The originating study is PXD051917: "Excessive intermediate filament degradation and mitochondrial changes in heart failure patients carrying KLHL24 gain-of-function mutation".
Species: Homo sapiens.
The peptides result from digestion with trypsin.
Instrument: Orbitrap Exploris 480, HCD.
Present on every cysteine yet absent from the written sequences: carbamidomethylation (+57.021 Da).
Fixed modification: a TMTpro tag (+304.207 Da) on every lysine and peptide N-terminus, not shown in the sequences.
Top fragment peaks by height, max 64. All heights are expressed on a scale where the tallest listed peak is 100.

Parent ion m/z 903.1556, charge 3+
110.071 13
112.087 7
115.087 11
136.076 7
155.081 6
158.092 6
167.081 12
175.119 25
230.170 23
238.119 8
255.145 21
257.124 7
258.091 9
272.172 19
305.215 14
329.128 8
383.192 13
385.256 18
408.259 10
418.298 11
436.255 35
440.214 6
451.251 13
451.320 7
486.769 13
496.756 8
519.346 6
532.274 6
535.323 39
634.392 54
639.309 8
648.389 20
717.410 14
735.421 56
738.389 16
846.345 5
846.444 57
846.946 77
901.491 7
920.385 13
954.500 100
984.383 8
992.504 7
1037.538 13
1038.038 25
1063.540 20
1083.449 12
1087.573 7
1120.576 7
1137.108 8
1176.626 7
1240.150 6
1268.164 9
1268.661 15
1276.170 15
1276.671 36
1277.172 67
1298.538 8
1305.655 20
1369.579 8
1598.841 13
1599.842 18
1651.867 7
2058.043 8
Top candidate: MVVPGLDGAQIPRDPSQQELPR, 90%
Chemical formula: C111[13C]7H196N32[15N]2O36S
Precursor mass error: +0.1 ppm
Intensity explained: 49%
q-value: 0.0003
From protein: Fatty acid synthase (FASN, P49327)
Residues: 1159-1180
Species: Homo sapiens
Stretches of unproven order: P4-D7, G8-D14, P15-E19
Assigned peaks: y1 = 175.119, y2 = 272.172, y3 = 385.256, y8 = 954.500, y15++ = 846.444, y19++ = 1037.538, b1 = 436.255, b2 = 535.323, b3 = 634.392, y1-NH3 = 158.092, y2-NH3 = 255.145, y11-NH3 = 1305.655, a1 = 408.259, int(GAQ) = 257.124, int(PGLD) = 383.192, int(PGLDG) = 440.214, imm R-NH3 = 112.087, cleaved tag = 305.215, y15++ iso1 = 846.946, y19++ iso1 = 1038.038